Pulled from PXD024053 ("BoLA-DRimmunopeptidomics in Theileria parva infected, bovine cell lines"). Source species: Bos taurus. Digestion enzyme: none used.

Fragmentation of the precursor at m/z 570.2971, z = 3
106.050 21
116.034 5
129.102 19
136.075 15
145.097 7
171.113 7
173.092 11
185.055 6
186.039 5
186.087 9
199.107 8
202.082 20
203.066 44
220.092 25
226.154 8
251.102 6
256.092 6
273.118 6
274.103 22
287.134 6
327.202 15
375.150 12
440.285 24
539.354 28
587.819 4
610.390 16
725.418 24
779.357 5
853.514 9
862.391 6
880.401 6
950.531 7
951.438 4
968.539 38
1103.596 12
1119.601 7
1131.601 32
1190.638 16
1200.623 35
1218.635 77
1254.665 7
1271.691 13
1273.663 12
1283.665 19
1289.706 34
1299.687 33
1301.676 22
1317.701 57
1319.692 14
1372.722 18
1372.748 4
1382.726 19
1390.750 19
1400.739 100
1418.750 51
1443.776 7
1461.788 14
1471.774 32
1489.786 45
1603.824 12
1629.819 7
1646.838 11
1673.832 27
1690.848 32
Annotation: 106.050 (y1) | 136.075 (imm(Y)) | 145.097 (int(TA-CO)) | 171.113 (a2) | 173.092 (int(TA)) | 186.087 (int(AN)) | 199.107 (b2) | 202.082 (y2-H2O) | 203.066 (y2-NH3) | 220.092 (y2) | 226.154 (int(PK)) | 251.102 (int(YS)) | 273.118 (y3-H2O) | 274.103 (y3-NH3) | 287.134 (int(TAN)) | 327.202 (b3) | 375.150 (y4-NH3) | 440.285 (b4) | 539.354 (b5) | 610.390 (b6) | 725.418 (b7) | 853.514 (b8) | 950.531 (b9-H2O) | 968.539 (b9) | 1131.601 (b10) | 1190.638 (a11) | 1200.623 (b11-H2O) | 1218.635 (b11) | 1289.706 (a12) | 1299.687 (b12-H2O) | 1317.701 (b12) | 1390.750 (a13) | 1400.739 (b13-H2O) | 1418.750 (b13) | 1461.788 (a14) | 1471.774 (b14-H2O) | 1489.786 (b14) | 1603.824 (b15)
Putative peptide: TPKIVADKDYSVTANS
Match probability: 0.99
Modified residues: none; Explained intensity: 76%; Backbone bonds with an ion: 14 of 15; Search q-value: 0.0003; Protein: L-lactate dehydrogenase B chain (LDHB, Q5E9B1); Taxon: Bos taurus